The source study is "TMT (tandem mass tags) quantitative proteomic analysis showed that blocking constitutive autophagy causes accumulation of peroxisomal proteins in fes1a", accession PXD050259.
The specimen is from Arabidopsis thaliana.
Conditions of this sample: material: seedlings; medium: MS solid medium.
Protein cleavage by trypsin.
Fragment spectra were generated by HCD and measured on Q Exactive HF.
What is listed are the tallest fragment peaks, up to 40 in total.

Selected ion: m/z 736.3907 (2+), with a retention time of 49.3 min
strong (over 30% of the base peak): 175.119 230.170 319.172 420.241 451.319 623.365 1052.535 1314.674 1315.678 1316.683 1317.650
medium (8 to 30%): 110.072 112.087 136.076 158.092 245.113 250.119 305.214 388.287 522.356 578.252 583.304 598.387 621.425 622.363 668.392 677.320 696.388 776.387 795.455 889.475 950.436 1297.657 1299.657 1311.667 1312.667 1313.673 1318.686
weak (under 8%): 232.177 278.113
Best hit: (tmtpro)-DYIVVGSDSGR, 99%
Modifications: a TMTpro tag on the N-terminus
Molecular formula: C57[13C]7H103N15[15N]2O22
Mass error: +2.0 ppm
Share of listed intensity explained: 43%
Cleavages seen: 7 of 10
Measured neutral mass: 1470.767 Da
Residues whose order the peaks leave open: G6-D8, S9-G10
Ion assignments: [(112.09, "immonium R-NH3"), (136.08, "immonium Y"), (158.09, "y1-NH3"), (175.12, "y1"), (305.21, "tag ion"), (319.17, "y3"), (420.24, "b1"), (578.25, "y6"), (583.30, "b2"), (668.39, "a3"), (677.32, "y7"), (696.39, "b3"), (776.39, "y8"), (795.46, "b4"), (889.48, "y9"), (1052.54, "y10"), (1297.66, "b10")]